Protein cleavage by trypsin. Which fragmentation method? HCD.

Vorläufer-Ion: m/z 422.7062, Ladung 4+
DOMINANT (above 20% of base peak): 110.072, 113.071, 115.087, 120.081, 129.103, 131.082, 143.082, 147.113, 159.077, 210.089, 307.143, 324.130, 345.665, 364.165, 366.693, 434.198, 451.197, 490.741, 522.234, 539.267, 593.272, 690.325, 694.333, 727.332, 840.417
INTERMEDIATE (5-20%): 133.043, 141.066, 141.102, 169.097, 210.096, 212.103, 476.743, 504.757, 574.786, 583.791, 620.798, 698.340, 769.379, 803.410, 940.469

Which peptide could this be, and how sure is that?
GTAAFYHHLPAASGC(+57.02)K (99%)

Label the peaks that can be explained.
110.07 = imm. H | 115.09 = internal AA-28 | 120.08 = imm. F | 129.10 = y1-18 | 131.08 = a2 | 133.04 = imm. C(cam) | 141.07 = b2-18 | 141.10 = internal PA-28 | 143.08 = internal AA | 147.11 = y1 | 159.08 = b2 | 169.10 = internal PA | 212.10 = b3-18 | 307.14 = y2 | 345.67 = y7^2 | 364.17 = y3 | 434.20 = b8-18^2 | 451.20 = y4 | 490.74 = b9-18^2 | 522.23 = y5 | 539.27 = y10^2 | 574.79 = b11-18^2 | 583.79 = b11^2 | 593.27 = y6 | 620.80 = y11^2 | 690.33 = y7 | 694.33 = y12^2 | 803.41 = y8 | 940.47 = y9

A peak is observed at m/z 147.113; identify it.
The ion y1 accounts for m/z 147.113: the last residue (K), charge 1+.

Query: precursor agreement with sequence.
That is an error of +1.2 ppm, since the calculated m/z is 422.7057.

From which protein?
Cyclin-I (CCNI, Q14094), residues 302 to 317.

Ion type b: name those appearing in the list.
b2 and b11.